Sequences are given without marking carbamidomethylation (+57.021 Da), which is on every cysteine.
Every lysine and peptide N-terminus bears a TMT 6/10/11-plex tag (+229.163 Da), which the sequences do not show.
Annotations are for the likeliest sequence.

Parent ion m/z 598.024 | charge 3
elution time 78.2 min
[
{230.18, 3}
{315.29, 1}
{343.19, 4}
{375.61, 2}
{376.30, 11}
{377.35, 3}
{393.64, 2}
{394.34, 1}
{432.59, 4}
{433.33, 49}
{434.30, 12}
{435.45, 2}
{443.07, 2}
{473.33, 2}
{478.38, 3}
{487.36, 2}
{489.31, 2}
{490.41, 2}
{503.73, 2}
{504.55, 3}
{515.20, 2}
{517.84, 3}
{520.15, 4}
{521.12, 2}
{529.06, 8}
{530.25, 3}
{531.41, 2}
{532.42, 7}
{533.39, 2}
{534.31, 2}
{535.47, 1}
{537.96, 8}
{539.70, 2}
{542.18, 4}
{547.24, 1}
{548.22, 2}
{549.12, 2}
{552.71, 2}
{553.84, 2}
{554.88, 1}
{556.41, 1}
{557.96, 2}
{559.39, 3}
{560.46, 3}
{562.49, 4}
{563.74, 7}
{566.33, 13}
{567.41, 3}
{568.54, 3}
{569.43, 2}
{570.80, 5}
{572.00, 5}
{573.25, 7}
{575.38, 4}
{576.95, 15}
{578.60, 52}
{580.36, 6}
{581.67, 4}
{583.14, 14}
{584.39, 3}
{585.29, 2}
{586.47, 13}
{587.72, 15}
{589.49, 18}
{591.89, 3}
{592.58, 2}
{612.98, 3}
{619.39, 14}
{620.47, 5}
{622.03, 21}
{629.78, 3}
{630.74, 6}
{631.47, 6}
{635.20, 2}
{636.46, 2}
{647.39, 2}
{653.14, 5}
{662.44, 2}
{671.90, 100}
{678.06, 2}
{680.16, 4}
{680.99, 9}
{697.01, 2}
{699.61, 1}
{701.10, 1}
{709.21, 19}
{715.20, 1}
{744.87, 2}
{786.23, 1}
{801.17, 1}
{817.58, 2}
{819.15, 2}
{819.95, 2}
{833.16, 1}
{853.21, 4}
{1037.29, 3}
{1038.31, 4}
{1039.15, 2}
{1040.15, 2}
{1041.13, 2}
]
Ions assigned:
mz,ion
376.30,y1
433.33,y2
532.42,y3
619.39,y4
537.96,b9^2+
587.72,b10^2+
578.60,b10-H2O^2+
622.03,b11-H2O^2+
709.21,b13^2+ or y13-H2O^2+
377.35,y1 iso1
434.30,y2 iso1
533.39,y3 iso1
620.47,y4 iso1
Rank 1: QALSTATATVSVGK
Conf.: 99%
Next best: -
Theoretical neutral mass: 1791.0508 Da | Explained intensity: 35% | Bond coverage: 5 of 13 | From protein: Epiplakin (EPPK1, P58107) | Protein positions: 489-502 | Neutral mass: 1791.050 Da | Stretches of unproven order: Q1-T9

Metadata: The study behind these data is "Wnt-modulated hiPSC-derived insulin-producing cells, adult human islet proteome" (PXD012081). Organism of origin: Homo sapiens. Digested with trypsin. Peptides were fragmented with CID and the spectra were recorded on Orbitrap Fusion. Fragments were measured at unit resolution, so match them within 0.5 m/z.